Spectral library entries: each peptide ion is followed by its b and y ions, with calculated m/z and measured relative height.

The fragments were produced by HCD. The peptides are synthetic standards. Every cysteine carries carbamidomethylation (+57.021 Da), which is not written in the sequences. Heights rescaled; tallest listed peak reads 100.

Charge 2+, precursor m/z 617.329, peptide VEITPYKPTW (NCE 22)
(205.097 52) y1+
(229.118 59) b2+
(306.145 1) y2+
(342.202 26) b3+
(396.208 19) y6++
(403.198 8) y3+
(443.250 36) b4+
(446.732 5) y7++
(503.274 5) y8++
(531.293 3) y4+
(567.795 2) y9++
(694.356 2) y5+
(791.409 100) y6+
(831.461 3) b7+
(892.456 53) y7+
(1005.540 41) y8+
(1134.583 4) y9+

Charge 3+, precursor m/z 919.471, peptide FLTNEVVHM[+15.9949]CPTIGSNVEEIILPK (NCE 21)
(147.113 4) y1+
(244.166 26) y2+
(261.160 19) b2+
(357.250 19) y3+
(624.281 11) b10++
(656.380 7) y12++
(672.807 4) b11++
(704.361 7) b6+
(723.331 30) b12++
(755.430 30) y14++
(779.873 30) b13++
(808.384 19) b14++
(835.445 7) y15++
(841.503 26) y7+
(851.900 11) b15++
(908.921 11) b16++
(940.571 15) y8+
(958.456 37) b17++
(977.492 26) y17++
(1022.977 7) b18++
(1027.026 7) y18++
(1054.614 15) y9+
(1076.561 19) y19++
(1087.524 15) b9+
(1141.082 7) y20++
(1141.646 19) y10+
(1144.040 11) b20++
(1198.103 22) y21++
(1198.668 100) y11+
(1200.582 15) b21++
(1247.555 19) b10+
(1248.627 74) y22++
(1257.124 11) b22++
(1311.752 11) y12+
(1509.852 7) y14+

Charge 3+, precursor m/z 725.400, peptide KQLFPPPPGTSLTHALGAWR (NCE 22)
(175.119 2) y1+
(257.161 2) b2+
(370.245 4) b3+
(405.722 3) y7++
(456.246 2) y8++
(489.257 3) y4+
(517.313 24) b4+
(532.300 4) b10++
(556.304 1) y10++
(602.341 4) y5+
(614.366 2) b5+
(632.358 1) b12++
(673.378 5) y6+
(682.882 2) b13++
(683.865 2) y13++
(732.391 9) y14++
(751.412 4) b14++
(780.918 14) y15++
(786.930 6) b15++
(829.444 100) y16++
(843.472 4) b16++
(902.978 11) y17++
(907.502 2) b18++
(911.485 4) y8+
(959.520 5) y18++

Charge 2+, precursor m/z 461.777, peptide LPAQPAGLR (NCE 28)
(175.119 3) y1+
(211.144 9) b2+
(257.161 2) y5++
(282.181 5) b3+
(321.190 2) y6++
(345.224 2) y3+
(405.235 100) y8++
(410.240 12) b4+
(416.262 2) y4+
(513.314 76) y5+
(641.373 18) y6+
(712.410 42) y7+
(809.463 16) y8+

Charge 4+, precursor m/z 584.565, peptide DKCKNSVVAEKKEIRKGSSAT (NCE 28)
(120.066 34) y1+
(244.129 9) b2+
(323.652 4) b5++
(367.169 3) b6++
(404.160 4) b3+
(410.238 40) y8++
(416.703 24) b7++
(466.237 10) b8++
(468.932 4) y13+++
(501.954 16) y14+++
(532.255 6) b4+
(550.283 12) y6+
(566.277 4) b10++
(602.002 9) y17+++
(602.854 13) y11++
(644.701 10) y18+++
(667.375 15) y12++
(694.372 4) b12++
(698.044 46) y19+++
(702.894 60) y13++
(715.720 12) b19+++
(739.399 99) b20+++
(752.428 100) y14++
(758.893 21) b13++
(801.962 4) y15++
(832.398 7) b7+
(845.478 6) y16++

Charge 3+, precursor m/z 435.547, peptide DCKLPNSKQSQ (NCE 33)
(147.076 57) y1+
(234.108 23) y2+
(245.635 5) y4++
(276.065 72) b2+
(307.652 4) b5++
(362.167 12) y3+
(364.673 3) b6++
(394.698 43) y7++
(404.160 38) b3+
(472.237 5) b8++
(490.262 23) y4+
(515.288 22) y9++
(517.244 100) b4+
(536.266 4) b9++
(577.294 42) y5+
(579.782 8) b10++
(595.303 7) y10++
(614.297 8) b5+
(691.337 17) y6+
(728.340 4) b6+
(788.390 31) y7+
(815.372 3) b7+
(901.474 3) y8+
(943.467 2) b8+

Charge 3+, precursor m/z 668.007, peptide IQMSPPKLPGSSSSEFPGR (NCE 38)
(175.119 11) y1+
(232.140 1) y2+
(242.150 42) b2+
(329.193 19) y3+
(373.190 2) b3+
(460.222 1) b4+
(476.262 21) y4+
(554.257 9) y11++
(605.304 6) y5+
(610.799 1) y12++
(692.336 11) y6+
(723.373 3) y14++
(771.899 36) y15++
(779.368 10) y7+
(815.415 1) y16++
(866.400 9) y8+
(895.507 1) b8+
(953.432 8) y9+
(1010.454 13) y10+
(1107.506 100) y11+
(1220.591 15) y12+
(1348.686 5) y13+
(1445.738 11) y14+

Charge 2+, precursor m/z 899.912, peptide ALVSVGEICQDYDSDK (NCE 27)
(147.113 3) y1+
(185.128 45) b2+
(262.140 4) y2+
(284.197 23) b3+
(349.172 9) y3+
(371.229 21) b4+
(464.199 10) y4+
(470.297 4) b5+
(515.693 2) y8++
(527.319 3) b6+
(572.235 3) y9++
(627.262 12) y5+
(656.361 6) b7+
(665.267 3) y11++
(714.801 7) y12++
(742.289 11) y6+
(758.317 7) y13++
(769.445 3) b8+
(807.851 6) y14++
(864.393 2) y15++
(870.348 11) y7+
(1030.378 48) y8+
(1143.462 28) y9+
(1272.505 18) y10+
(1329.526 100) y11+
(1428.595 19) y12+
(1515.627 31) y13+
(1614.695 7) y14+

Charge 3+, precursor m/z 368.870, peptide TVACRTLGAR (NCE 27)
(175.119 4) y1+
(201.123 4) b2+
(303.178 2) y3+
(416.262 1) y4+
(417.224 6) y7++
(452.743 100) y8++
(502.277 13) y9++
(517.309 3) y5+

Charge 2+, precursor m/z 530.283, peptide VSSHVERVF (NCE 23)
(166.086 13) y1+
(187.108 8) b2+
(265.155 3) y2+
(393.716 49) y6++
(398.209 22) b7++
(411.199 26) b4+
(421.256 11) y3+
(437.233 100) y7++
(447.743 84) b8++
(480.749 81) y8++
(510.267 28) b5+
(550.298 45) y4+
(639.310 9) b6+
(649.367 46) y5+
(786.426 11) y6+
(795.411 5) b7+
(873.458 18) y7+
(894.479 4) b8+
(960.490 7) y8+

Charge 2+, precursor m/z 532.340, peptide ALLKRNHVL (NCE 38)
(132.102 5) y1+
(185.128 44) b2+
(231.170 12) y2+
(298.213 3) b3+
(368.229 3) y3+
(383.738 11) y6++
(417.259 100) b7++
(440.280 15) y7++
(466.793 47) b8++
(496.822 8) y8++
(582.409 6) b5+
(638.373 20) y5+
(696.452 12) b6+
(766.468 55) y6+
(833.510 39) b7+
(879.552 64) y7+
(992.636 3) y8+

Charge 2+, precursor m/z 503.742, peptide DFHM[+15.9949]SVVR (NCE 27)
(175.119 10) y1+
(263.103 2) b2+
(274.187 4) y2+
(372.695 100) y6++
(373.256 3) y3+
(400.162 26) b3+
(446.229 38) y7++
(460.288 21) y4+
(547.197 5) b4+
(607.323 30) y5+
(634.229 1) b5+
(733.297 2) b6+
(744.382 12) y6+
(832.366 3) b7+